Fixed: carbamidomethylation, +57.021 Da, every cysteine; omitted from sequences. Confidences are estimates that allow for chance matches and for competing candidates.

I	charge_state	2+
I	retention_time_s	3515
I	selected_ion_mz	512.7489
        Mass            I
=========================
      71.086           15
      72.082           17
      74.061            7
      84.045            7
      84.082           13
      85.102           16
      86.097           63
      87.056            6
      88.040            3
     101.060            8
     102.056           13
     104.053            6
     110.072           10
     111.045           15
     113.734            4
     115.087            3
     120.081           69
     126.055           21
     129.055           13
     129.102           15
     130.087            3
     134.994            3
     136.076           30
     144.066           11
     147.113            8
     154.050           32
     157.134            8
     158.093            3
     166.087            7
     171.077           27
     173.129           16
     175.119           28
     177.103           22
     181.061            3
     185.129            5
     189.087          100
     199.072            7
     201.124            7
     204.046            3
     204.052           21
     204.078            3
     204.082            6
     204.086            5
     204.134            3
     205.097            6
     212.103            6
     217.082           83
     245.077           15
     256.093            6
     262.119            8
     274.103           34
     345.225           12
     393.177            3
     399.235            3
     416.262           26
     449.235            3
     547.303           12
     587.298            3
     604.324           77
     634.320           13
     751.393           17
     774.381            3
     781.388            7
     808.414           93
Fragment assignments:
m/z 84.045: imm. E-H2O
m/z 86.097: imm. L/I
m/z 102.056: imm. E
m/z 104.053: imm. M
m/z 120.081: imm. F
m/z 158.093: y1-NH3
m/z 175.119: y1
m/z 177.103: internal-GF-CO
m/z 189.087: a2
m/z 199.072: b2-H2O
m/z 205.097: internal-GF
m/z 217.082: b2
m/z 256.093: b3-H2O
m/z 262.119: internal-GFG
m/z 274.103: b3
m/z 345.225: y3
m/z 399.235: y4-NH3
m/z 416.262: y4
m/z 547.303: y5
m/z 587.298: y6-NH3
m/z 604.324: y6
m/z 751.393: y7
m/z 808.414: y8
Proposed peptides:
1) SEGFGMAGLR: 99%
Share of listed intensity explained: 63%
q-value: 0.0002
Precursor neutral mass: 1023.483 Da
Order not shown by the fragments: S1-E2, G8-L9

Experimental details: The digesting enzyme was trypsin. The measurements were made on Q Exactive.